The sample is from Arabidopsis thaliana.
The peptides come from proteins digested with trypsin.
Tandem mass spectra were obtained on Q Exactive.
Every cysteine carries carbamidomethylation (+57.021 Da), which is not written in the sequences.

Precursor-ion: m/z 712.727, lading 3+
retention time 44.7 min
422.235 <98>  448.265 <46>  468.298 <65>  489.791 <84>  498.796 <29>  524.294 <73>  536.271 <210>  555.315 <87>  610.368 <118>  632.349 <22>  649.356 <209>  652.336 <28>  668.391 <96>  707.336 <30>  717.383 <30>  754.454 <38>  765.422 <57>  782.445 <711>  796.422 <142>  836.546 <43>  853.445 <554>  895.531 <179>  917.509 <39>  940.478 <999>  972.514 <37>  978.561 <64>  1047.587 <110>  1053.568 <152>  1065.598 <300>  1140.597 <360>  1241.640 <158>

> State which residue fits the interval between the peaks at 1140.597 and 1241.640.
They sit 101.043 apart, and that matches threonine (T) (residue mass 101.048).

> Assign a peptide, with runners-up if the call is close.
1. IPTGVSLNITSISGFLNSSTK	confident

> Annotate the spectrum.
536.271 y5, 649.356 y6, 796.422 y7, 853.445 y8, 940.478 y9, 1053.568 y10, 1140.597 y11, 1241.640 y12, 555.315 b6, 782.445 b8, 895.531 b9, 765.422 b8-NH3, 978.561 b10-H2O, 1065.598 b11-H2O, 754.454 a8